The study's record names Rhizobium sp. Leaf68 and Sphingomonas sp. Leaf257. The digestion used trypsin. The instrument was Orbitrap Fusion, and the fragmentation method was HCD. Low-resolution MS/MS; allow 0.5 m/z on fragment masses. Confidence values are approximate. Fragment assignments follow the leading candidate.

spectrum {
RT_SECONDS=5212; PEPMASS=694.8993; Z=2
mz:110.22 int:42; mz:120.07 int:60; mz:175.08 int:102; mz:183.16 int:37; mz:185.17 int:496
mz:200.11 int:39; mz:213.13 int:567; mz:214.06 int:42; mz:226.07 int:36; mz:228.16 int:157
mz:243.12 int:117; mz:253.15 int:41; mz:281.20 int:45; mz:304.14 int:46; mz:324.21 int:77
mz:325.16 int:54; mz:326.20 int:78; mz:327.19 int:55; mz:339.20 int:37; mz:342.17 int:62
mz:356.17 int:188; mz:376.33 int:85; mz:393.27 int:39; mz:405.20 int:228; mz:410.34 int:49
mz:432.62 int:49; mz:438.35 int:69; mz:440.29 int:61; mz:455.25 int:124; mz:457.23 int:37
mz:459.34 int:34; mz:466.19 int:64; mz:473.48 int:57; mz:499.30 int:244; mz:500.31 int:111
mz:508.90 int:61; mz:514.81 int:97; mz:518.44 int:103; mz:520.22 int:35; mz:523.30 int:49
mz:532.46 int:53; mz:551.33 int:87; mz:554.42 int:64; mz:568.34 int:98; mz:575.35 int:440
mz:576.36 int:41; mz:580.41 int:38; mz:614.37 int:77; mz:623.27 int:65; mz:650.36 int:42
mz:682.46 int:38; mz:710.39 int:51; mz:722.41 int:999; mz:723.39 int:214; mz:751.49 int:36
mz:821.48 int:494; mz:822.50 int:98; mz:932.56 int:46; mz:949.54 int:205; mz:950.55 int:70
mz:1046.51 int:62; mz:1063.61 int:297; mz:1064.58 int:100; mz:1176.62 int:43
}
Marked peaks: 175.08 y1; 304.14 y2; 405.20 y3; 518.44 y4; 575.35 y5; 722.41 y6; 821.48 y7; 949.54 y8; 1063.61 y9; 532.46 y9^2; 1176.62 y10; 213.13 b2; 326.20 b3; 440.29 b4; 568.34 b5; 932.56 y8-NH3; 1046.51 y9-NH3; 551.33 b5-NH3; 650.36 b6-NH3; 185.17 a2; 120.07 Imm-F; 576.36 y5 isotope; 723.39 y6 isotope; 822.50 y7 isotope; 950.55 y8 isotope; 1064.58 y9 isotope
Interpretation: LVINQVFGITER
ID confidence: 99%
Modifications: none
Mass error: +1.2 ppm
Share of listed intensity explained: 66%
Observed mass: 1387.784 Da